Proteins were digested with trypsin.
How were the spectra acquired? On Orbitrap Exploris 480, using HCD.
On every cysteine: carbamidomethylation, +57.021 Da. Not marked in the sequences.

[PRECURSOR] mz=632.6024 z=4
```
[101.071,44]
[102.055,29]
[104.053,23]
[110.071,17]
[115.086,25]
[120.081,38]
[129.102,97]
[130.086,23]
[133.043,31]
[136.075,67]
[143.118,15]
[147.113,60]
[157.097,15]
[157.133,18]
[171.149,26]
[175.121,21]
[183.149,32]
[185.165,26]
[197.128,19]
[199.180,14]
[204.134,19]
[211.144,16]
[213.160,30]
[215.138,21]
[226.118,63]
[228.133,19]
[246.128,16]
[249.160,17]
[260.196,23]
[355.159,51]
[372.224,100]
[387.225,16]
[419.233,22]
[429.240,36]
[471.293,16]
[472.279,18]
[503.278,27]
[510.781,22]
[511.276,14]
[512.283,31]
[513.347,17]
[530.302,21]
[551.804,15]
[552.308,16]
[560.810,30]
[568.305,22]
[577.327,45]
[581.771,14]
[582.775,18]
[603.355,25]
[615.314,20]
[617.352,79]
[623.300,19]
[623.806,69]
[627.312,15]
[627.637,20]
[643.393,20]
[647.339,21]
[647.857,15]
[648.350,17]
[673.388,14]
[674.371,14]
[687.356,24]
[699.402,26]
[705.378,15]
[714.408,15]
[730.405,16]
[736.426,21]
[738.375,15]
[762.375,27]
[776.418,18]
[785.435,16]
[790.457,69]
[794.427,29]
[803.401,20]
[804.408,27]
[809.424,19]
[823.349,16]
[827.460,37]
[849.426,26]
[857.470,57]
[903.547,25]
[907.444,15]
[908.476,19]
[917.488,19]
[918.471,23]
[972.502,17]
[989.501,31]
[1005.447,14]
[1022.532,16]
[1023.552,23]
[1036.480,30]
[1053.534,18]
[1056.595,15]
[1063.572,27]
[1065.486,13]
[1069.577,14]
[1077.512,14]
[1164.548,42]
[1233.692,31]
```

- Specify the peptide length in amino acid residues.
  The peptide is 23 residues long.

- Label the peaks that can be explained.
  101.071,imm(Q)
102.055,imm(E)
110.071,imm(H)
129.102,y1-H2O
130.086,y1-NH3
147.113,y1
211.144,b2-NH3
249.160,b5-H2O++
355.159,internal PQE
372.224,y3
387.225,internal VSTV
419.233,b8++
471.293,y4
503.278,b10-H2O++
512.283,b10++
551.804,b11-H2O++
552.308,b11-H2O++ M+1
560.810,b11++
617.352,b12++
647.857,y11++
699.402,y6
794.427,b15++
827.460,y7
972.502,b18++
1023.552,b10
1069.577,y9
1233.692,b12

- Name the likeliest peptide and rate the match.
  KVSTVHNAVSPLPQEIQDIVPQK
Posterior probability: 99%

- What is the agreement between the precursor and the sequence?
  Taking 632.6024 as the calculated m/z, the error equals 0.0 ppm.

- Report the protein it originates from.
  Glycosyltransferase family 1 protein (DWX27_15070, A0A3E4L0K0, Bacteroides intestinalis), residues 218 to 240; it is shared, with other genes numbering 1.

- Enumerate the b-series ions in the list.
  b8, b10, b11, b12, b15 and b18.

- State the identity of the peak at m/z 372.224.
  You are looking at y3 at m/z 372.224, which corresponds to the last 3 residues (PQK), charge 1+.